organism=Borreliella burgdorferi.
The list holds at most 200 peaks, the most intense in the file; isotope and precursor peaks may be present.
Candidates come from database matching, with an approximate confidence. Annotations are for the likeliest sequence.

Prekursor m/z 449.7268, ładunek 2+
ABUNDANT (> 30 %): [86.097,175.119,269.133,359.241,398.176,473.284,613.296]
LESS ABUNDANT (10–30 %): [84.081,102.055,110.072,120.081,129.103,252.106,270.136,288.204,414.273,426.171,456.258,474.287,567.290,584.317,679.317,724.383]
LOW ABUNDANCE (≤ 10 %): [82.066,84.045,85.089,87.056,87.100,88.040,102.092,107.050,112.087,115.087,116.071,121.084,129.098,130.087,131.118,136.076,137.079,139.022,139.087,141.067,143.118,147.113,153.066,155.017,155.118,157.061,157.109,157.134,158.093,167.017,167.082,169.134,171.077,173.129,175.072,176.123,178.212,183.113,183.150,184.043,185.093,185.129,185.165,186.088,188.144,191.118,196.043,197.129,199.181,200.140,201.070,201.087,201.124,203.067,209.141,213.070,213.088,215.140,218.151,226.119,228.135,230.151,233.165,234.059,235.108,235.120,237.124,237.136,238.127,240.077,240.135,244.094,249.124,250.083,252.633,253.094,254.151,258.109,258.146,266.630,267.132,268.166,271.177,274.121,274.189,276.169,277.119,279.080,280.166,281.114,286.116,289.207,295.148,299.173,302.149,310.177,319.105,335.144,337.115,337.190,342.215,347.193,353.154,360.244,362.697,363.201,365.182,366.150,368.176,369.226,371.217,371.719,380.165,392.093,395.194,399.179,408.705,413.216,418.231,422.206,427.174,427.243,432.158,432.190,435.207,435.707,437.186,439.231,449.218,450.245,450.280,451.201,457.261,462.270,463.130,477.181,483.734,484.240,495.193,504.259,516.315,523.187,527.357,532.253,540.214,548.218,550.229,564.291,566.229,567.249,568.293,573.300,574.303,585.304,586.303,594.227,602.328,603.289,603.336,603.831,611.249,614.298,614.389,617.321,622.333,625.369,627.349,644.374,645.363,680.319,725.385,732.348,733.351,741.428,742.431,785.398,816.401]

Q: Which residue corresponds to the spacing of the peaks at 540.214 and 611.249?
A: Spacing 71.035 -> alanine (A), residue mass 71.037.

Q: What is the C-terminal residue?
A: Arginine (R).

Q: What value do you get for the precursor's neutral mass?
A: Taking the proton mass 1.00728 off the m/z and then multiplying by 2 gives 897.439 Da.

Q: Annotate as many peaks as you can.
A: 175.119 [y(1) +R], 288.204 [y(2) +I], 359.241 [y(3) +A], 540.214 [b(4)], 611.249 [b(5) +A], 157.109 [y(1)-H2O], 158.093 [y(1)-NH3], 271.177 [y(2)-NH3], 342.215 [y(3)-NH3], 279.080 [b(2)-NH3], 523.187 [b(4)-NH3], 594.227 [b(5)-NH3], 84.081 [K-NH3 immonium], 86.097 [L/I immonium], 112.087 [R-NH3 immonium], 120.081 [F immonium], 87.100 [L/I immonium isotope], 121.084 [F immonium isotope], 176.123 [y(1) isotope], 289.207 [y(2) isotope], 360.244 [y(3) isotope]

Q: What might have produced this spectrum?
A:
1) KS(+79.97)PFAIR | near certain, 98%

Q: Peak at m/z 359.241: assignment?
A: For m/z 359.241, the assignment is y(3): the last 3 residues (AIR), charge 1+.

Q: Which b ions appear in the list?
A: b4 and b5.